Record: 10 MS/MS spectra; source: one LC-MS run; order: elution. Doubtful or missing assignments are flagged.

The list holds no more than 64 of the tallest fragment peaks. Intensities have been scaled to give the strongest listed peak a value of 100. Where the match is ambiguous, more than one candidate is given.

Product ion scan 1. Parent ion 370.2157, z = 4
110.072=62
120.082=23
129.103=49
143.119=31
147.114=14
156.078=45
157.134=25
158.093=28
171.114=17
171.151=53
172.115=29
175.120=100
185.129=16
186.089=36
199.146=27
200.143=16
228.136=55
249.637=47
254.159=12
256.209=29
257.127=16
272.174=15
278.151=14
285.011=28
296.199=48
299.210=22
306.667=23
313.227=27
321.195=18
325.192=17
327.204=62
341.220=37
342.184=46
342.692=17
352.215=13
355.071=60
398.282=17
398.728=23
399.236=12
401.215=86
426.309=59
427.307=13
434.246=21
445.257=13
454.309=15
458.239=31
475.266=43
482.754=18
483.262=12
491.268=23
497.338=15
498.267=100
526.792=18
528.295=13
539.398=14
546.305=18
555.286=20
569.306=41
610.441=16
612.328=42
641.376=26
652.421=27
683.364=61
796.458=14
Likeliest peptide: VVAGVANALAHK(+28.03)YH [strong]
Ion assignments: 156.078 [y_1+], 475.266 [y_3+], 612.328 [y_4+], 306.667 [y_4++], 683.364 [y_5+], 342.184 [y_5++], 796.458 [y_6+], 398.728 [y_6++], 434.246 [y_7++], 491.268 [y_8++], 526.792 [y_9++], 199.146 [b_2+], 327.204 [b_4+], 458.239 [y_3-NH3+], 482.754 [y_8-NH3++], 171.151 [a_2+], 299.210 [a_4+], 228.136 [int(VAG)], 257.127 [int(ANA)], 528.295 [int(AHK(+28.03)Y)], 110.072 [imm. H]

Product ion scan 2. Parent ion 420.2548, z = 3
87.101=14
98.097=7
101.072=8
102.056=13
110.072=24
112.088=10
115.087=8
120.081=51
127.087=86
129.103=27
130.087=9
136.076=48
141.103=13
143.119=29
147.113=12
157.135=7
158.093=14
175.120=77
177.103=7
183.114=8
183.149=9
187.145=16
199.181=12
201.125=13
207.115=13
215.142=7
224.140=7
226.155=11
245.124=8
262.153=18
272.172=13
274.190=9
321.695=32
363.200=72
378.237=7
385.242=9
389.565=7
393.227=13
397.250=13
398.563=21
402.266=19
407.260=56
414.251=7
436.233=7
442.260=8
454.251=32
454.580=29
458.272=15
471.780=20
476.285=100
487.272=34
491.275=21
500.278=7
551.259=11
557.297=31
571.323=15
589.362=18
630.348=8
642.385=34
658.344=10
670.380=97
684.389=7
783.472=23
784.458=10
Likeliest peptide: VEK(+28.03)DGLILTSR [strong]
Ion assignments: 175.120 [y_1+], 262.153 [y_2+], 363.200 [y_3+], 476.285 [y_4+], 589.362 [y_5+], 385.242 [b_3+], 500.278 [b_4+], 557.297 [b_5+], 670.380 [b_6+], 783.472 [b_7+], 158.093 [y_1-NH3+], 245.124 [y_2-NH3+], 458.272 [y_4-H2O+], 201.125 [a_2+], 642.385 [a_6+], 414.251 [precursor-H2O+++], 102.056 [imm. E], 112.088 [imm. R-NH3]

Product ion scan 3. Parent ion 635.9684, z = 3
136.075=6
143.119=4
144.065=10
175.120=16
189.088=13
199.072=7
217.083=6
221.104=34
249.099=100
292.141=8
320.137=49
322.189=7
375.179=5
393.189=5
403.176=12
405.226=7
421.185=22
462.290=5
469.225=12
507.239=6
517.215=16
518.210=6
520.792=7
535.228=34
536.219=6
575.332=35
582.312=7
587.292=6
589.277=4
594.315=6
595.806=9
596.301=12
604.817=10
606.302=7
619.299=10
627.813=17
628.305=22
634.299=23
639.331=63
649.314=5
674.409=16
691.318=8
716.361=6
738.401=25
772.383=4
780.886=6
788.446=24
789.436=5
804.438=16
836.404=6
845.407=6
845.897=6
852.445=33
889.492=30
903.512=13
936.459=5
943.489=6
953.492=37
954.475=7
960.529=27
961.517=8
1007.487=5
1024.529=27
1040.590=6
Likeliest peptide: unknown

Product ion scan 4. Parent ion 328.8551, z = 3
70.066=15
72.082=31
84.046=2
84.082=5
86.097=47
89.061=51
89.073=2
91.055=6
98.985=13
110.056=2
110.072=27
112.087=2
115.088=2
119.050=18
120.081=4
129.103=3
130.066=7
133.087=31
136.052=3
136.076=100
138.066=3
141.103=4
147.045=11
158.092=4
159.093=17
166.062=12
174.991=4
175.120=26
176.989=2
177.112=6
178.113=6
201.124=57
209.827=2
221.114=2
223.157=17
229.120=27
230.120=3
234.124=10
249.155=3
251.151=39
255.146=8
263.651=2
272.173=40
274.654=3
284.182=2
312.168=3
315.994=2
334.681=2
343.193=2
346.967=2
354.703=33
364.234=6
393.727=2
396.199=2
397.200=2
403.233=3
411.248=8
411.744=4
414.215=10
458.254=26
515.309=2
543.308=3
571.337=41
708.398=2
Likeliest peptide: YLHIWPR [very strong]
Ion assignments: 175.120 [y_1+], 272.173 [y_2+], 458.254 [y_3+], 571.337 [y_4+], 708.398 [y_5+], 354.703 [y_5++], 411.248 [y_6++], 414.215 [b_3+], 158.092 [y_1-NH3+], 255.146 [y_2-NH3+], 221.114 [y_3-NH3++], 223.157 [int(LH-CO)], 251.151 [int(LH)], 364.234 [int(LHI)], 70.066 [imm. P], 86.097 [imm. L/I], 110.072 [imm. H], 112.087 [imm. R-NH3], 136.076 [imm. Y], 159.093 [imm. W]

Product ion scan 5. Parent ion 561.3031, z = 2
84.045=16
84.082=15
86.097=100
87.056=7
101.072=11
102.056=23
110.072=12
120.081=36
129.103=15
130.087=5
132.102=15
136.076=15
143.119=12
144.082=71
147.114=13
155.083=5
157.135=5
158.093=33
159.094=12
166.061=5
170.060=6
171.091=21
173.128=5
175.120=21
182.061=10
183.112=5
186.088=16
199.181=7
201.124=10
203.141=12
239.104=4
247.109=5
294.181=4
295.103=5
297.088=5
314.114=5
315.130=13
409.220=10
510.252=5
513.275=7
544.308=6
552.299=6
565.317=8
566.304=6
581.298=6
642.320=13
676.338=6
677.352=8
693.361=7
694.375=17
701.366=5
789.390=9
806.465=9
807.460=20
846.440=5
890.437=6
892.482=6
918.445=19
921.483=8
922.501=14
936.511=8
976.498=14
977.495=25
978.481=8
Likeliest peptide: (+57.02)-GAEILADTFK [moderate]
Ion assignments: 147.114 [y_1+], 294.181 [y_2+], 510.252 [y_4+], 581.298 [y_5+], 694.375 [y_6+], 807.460 [y_7+], 936.511 [y_8+], 186.088 [b_2+], 315.130 [b_3+], 129.103 [y_1-H2O+], 130.087 [y_1-NH3+], 677.352 [y_6-NH3+], 87.056 [a_1+], 158.093 [a_2+], 552.299 [precursor-H2O++], 84.045 [imm. E-H2O], 84.082 [imm. K-NH3], 86.097 [imm. L/I], 102.056 [imm. E], 120.081 [imm. F]

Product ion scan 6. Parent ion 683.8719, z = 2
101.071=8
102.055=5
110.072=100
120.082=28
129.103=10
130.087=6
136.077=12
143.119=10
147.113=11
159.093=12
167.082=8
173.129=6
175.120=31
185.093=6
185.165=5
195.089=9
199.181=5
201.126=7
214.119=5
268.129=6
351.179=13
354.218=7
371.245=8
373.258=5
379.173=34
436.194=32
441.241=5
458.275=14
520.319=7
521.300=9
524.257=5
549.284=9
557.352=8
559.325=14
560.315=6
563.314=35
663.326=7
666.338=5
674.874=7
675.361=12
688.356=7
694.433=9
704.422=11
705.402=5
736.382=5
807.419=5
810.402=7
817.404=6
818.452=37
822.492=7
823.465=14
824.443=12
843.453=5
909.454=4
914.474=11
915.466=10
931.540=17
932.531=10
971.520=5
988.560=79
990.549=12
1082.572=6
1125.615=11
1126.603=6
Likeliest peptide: (+27.99)-NVHGINFVSPVR [strong]
Ion assignments: 175.120 [y_1+], 371.245 [y_3+], 458.275 [y_4+], 704.422 [y_6+], 818.452 [y_7+], 931.540 [y_8+], 988.560 [y_9+], 1125.615 [y_10+], 563.314 [y_10++], 379.173 [b_3+], 436.194 [b_4+], 549.284 [b_5+], 663.326 [b_6+], 810.402 [b_7+], 909.454 [b_8+], 354.218 [y_3-NH3+], 441.241 [y_4-NH3+], 971.520 [y_9-NH3+], 214.119 [a_2+], 351.179 [a_3+], 675.361 [precursor-NH3++], 167.082 [int(SP-H2O)], 185.093 [int(SP)], 195.089 [int(HG)], 110.072 [imm. H], 120.082 [imm. F]

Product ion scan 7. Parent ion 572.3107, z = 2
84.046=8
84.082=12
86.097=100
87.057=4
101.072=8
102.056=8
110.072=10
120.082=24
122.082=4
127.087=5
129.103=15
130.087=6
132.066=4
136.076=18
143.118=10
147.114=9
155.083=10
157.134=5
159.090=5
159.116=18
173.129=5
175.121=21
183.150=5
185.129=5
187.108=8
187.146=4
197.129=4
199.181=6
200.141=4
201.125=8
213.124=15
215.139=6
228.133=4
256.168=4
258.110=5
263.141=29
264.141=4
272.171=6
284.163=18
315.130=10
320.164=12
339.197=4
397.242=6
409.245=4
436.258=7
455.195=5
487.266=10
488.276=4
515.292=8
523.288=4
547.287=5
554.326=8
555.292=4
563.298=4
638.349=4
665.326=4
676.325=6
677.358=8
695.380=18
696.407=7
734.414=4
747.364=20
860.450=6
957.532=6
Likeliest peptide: (+27.99)-LAAIAESGVER [strong]
Ion assignments: 175.121 [y_1+], 547.287 [y_5+], 676.325 [y_6+], 747.364 [y_7+], 860.450 [y_8+], 213.124 [b_2+], 284.163 [b_3+], 397.242 [b_4+], 185.129 [a_2+], 256.168 [a_3+], 563.298 [precursor-H2O++], 84.046 [imm. E-H2O], 86.097 [imm. L/I], 102.056 [imm. E]

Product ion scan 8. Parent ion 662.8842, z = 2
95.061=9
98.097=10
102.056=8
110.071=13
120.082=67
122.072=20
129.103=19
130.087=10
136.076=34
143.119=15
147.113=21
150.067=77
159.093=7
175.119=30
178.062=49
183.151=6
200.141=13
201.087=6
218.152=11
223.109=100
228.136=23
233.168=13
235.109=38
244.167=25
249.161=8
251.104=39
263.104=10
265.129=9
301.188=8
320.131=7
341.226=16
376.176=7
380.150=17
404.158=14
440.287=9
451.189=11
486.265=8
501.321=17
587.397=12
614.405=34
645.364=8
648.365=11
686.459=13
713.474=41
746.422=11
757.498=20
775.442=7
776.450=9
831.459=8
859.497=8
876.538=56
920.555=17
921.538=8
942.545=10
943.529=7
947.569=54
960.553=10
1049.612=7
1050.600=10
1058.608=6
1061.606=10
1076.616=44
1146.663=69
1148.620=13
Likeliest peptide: K(+14.02)VEDLFLTFAK [very weak]
Ion assignments: 147.113 [y_1+], 218.152 [y_2+], 486.265 [b_4+], 746.422 [b_6+], 859.497 [b_7+], 960.553 [b_8+], 129.103 [y_1-H2O+], 130.087 [y_1-NH3+], 200.141 [y_2-H2O+], 942.545 [b_8-H2O+], 943.529 [b_8-NH3+], 102.056 [imm. E], 120.082 [imm. F]

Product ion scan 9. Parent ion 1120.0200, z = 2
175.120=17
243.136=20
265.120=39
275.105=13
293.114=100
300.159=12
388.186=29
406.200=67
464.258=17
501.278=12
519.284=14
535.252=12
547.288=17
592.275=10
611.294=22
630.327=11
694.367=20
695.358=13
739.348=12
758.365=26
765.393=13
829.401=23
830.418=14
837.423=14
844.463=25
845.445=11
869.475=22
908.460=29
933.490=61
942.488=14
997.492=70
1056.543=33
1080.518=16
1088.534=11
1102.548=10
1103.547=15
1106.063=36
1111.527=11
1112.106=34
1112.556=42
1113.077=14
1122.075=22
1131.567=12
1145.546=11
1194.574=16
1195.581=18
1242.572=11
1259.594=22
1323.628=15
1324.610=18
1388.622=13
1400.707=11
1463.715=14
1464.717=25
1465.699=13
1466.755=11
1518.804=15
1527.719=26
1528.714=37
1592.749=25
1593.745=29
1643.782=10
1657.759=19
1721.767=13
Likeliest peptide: EYIIEGFENM(+15.99)PAAFMGM(+31.99)LK [very weak]; alternatively EYIIEGFENM(+15.99)PAAFM(+31.99)GMLK [very weak]
Positional isomers that this scan does not fully resolve.
Ion assignments (top candidate): 611.294 [y_5+], 758.365 [y_6+], 829.401 [y_7+], 997.492 [y_9+], 293.114 [b_2+], 406.200 [b_3+], 519.284 [b_4+], 1194.574 [y_11-CH4SO+], 275.105 [b_2-H2O+], 388.186 [b_3-H2O+], 501.278 [b_4-H2O+], 265.120 [a_2+], 300.159 [int(IEG)], 1195.581 [y_11-CH4SO+ 13C]

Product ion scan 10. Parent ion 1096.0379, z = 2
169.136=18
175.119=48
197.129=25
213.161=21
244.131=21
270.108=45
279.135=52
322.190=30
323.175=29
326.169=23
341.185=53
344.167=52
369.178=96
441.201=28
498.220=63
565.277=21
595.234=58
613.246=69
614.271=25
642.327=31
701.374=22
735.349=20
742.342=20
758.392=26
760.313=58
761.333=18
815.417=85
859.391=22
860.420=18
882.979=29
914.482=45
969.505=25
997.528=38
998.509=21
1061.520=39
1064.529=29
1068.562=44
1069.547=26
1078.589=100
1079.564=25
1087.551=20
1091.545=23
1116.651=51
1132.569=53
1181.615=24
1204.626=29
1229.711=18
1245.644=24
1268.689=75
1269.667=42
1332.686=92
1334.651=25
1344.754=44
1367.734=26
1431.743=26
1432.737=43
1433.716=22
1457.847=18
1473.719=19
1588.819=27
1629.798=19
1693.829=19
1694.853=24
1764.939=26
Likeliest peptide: (+27.99)-SGPVEDFVSLAM(+15.99)VGGHLEFR [strong]
Ion assignments: 175.119 [y_1+], 322.190 [y_2+], 701.374 [y_5+], 758.392 [y_6+], 815.417 [y_7+], 914.482 [y_8+], 1061.520 [y_9+], 1132.569 [y_10+], 1245.644 [y_11+], 1332.686 [y_12+], 1431.743 [y_13+], 1693.829 [y_15+], 270.108 [b_3+], 369.178 [b_4+], 498.220 [b_5+], 613.246 [b_6+], 760.313 [b_7+], 859.391 [b_8+], 997.528 [y_9-CH4SO+], 1068.562 [y_10-CH4SO+], 595.234 [b_6-H2O+], 341.185 [a_4+], 326.169 [int(PVE)], 441.201 [int(PVED)], 1432.737 [y_13+ 13C]

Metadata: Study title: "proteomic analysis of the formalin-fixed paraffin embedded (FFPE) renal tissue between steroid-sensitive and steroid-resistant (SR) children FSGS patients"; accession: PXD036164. Derived from Homo sapiens. The sample: material: kidney biopsy, formalin-fixed paraffin-embedded; clinical group: focal segmental glomerulosclerosis (children). Protein digestion was performed with trypsin. Fragment spectra were generated by HCD and measured on Q Exactive HF.